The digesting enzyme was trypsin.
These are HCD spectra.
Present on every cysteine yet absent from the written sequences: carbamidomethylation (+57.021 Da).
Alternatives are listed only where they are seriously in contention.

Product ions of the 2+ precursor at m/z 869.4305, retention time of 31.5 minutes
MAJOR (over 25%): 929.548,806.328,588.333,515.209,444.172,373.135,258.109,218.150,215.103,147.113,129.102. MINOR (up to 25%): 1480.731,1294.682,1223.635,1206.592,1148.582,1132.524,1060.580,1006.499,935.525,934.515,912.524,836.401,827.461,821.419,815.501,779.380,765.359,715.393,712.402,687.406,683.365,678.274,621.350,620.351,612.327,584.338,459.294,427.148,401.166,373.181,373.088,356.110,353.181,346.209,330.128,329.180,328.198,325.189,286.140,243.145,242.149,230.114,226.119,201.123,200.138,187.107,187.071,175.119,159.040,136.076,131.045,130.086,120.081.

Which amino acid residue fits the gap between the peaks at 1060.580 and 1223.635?
The distance between the peaks is 163.055, which fits the residue mass of tyrosine (Y), 163.063.

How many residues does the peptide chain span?
Number of residues: 15.

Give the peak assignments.
y1	147.113
y2	218.150
y3	346.209
y4	459.294
y5	588.333
y6	687.406
y7	815.501
y8	929.548
y9	1060.580
y10	1223.635
y10^2+	612.327
y11	1294.682
y12^2+	683.365
y13	1480.731
b1	159.040
b2	258.109
b3	373.135
b4	444.172
b5	515.209
b6	678.274
y1-H2O	129.102
y1-NH3	130.086
y2-H2O	200.138
y2-NH3	201.123
y3-H2O	328.198
y3-NH3	329.180
y8-NH3	912.524
a1	131.045
a2	230.114
internal-DA	187.071
internal-VD-CO	187.107
internal-VD	215.103
internal-LQ	242.149
internal-NK	243.145
internal-VDA	286.140
imm Y	136.076

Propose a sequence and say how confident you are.
[Carbamyl]-DVDAAYMNKVELQAK (confidence 99%)

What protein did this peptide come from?
Keratin, type II cytoskeletal 6A (KRT6A, P02538), residues 273 to 287; number of other genes with the same peptide: 3.

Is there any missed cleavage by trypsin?
1, on the C-terminal side of K9.

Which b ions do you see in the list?
b1, b2, b3, b4, b5 and b6.

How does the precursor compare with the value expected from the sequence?
Calculation gives m/z 869.4274, hence an error of +3.5 ppm.